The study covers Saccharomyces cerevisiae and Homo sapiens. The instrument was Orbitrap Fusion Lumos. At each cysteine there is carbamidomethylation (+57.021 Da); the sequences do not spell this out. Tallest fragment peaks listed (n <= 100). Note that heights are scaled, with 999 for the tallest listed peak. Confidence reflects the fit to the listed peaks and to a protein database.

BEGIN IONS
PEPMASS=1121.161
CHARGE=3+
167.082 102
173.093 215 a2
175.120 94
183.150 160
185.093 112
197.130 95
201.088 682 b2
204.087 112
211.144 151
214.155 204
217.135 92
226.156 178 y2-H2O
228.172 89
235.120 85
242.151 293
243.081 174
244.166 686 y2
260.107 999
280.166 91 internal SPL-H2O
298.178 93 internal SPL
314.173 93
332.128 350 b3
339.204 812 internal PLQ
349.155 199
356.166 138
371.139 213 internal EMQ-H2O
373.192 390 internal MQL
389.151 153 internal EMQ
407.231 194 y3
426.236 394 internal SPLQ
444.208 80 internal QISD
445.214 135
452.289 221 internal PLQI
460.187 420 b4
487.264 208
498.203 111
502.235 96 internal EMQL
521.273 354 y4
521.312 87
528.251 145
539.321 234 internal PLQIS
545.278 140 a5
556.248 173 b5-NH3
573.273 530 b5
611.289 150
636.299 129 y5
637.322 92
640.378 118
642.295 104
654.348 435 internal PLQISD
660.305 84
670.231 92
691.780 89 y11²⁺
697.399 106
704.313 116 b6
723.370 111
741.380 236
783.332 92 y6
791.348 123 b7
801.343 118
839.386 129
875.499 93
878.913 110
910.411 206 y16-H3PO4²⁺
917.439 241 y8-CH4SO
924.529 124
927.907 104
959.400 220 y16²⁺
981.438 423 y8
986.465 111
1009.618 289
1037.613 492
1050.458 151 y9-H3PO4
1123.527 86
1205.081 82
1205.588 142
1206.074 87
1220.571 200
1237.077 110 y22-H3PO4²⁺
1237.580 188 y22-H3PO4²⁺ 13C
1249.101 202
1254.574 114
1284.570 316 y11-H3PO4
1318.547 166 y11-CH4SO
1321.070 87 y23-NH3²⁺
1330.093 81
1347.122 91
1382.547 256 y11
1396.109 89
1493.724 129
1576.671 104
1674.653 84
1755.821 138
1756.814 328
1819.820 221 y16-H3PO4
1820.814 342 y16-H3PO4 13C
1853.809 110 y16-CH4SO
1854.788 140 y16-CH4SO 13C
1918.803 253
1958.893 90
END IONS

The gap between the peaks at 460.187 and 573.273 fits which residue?
The separation is 113.086, consistent with leucine or isoleucine (L/I) at residue mass 113.084.

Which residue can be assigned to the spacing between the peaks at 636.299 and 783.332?
It works out to 147.033, which fits methionine (M) with oxidation (residue mass 147.035).

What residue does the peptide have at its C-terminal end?
Lysine (K).

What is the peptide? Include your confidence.
AEMQLMSPLQISDPFGSFPHS[+79.9663]PTM[+15.9949]DNYPK [very high]

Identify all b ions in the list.
b2, b3, b4, b5, b6 and b7.

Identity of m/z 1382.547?
The ion at m/z 1382.547 is y11, corresponding to the last 11 residues (PHSPTMDNYPK), charge 1+.

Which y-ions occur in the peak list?
y2, y3, y4, y5, y6, y8, y11 and y16.